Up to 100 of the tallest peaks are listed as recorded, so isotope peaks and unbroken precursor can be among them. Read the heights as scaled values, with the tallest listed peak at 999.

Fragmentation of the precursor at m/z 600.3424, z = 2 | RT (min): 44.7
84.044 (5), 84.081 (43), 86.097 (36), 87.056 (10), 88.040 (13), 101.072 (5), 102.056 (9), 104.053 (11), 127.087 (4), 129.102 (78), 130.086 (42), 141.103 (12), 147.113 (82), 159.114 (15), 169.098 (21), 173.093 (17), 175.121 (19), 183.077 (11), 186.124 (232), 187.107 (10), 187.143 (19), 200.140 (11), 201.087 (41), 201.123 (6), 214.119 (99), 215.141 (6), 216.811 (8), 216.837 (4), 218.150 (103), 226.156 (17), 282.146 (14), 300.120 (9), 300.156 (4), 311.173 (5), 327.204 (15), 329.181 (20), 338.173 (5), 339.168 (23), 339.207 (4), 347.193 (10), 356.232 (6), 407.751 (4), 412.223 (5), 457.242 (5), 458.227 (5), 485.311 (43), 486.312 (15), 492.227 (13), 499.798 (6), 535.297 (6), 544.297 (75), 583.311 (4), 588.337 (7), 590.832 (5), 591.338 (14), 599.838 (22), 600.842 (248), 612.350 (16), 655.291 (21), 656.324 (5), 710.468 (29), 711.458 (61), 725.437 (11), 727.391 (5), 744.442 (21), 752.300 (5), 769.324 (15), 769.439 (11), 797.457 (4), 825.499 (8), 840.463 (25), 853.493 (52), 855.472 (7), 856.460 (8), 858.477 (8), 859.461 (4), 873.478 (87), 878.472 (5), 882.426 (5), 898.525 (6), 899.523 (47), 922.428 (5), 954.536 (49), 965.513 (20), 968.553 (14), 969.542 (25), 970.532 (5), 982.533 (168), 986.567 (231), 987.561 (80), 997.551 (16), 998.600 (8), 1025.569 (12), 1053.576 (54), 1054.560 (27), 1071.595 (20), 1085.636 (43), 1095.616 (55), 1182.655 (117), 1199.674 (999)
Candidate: NVIERLQEAK (0.99)
Chemical formula: C51H90N16O17; Monoisotopic mass: 1198.6670 Da; Mass error: +2.7 ppm; Intensity explained: 68%; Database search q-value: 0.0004; Source protein: Protein UXT (UXT, Q9UBK9); Protein positions: 54-63; Species: Homo sapiens
Matched peaks: 147.113 (y1); 218.150 (y2); 347.193 (y3); 588.337 (y5); 744.442 (y6); 873.478 (y7); 986.567 (y8); 1085.636 (y9); 214.119 (b2); 327.204 (b3); 612.350 (b5); 725.437 (b6); 853.493 (b7); 982.533 (b8); 1053.576 (b9); 129.102 (y1-18); 130.086 (y1-17); 200.140 (y2-18); 201.123 (y2-17); 329.181 (y3-18); 457.242 (y4-18); 458.227 (y4-17); 855.472 (y7-18); 856.460 (y7-17); 968.553 (y8-18); 969.542 (y8-17); 965.513 (b8-17); 87.056 (a1); 186.124 (a2); 825.499 (a7); 954.536 (a8); 591.338 (prec-18(2+)); 1199.674 (prec); 173.093 (internal EA-28); 183.077 (internal EA-18); 201.087 (internal EA); 84.044 (imm E-18); 84.081 (imm K-17); 86.097 (imm L/I); 101.072 (imm Q); 102.056 (imm E)

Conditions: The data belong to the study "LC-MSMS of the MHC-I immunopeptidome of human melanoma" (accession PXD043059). Sample species: Homo sapiens. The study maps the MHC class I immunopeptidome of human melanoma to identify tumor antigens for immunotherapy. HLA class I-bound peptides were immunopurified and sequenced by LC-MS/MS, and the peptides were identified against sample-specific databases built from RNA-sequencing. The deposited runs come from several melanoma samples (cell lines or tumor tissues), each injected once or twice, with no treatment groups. Data were acquired on peptides that had not been treated with a protease. Instrument: orbitrap.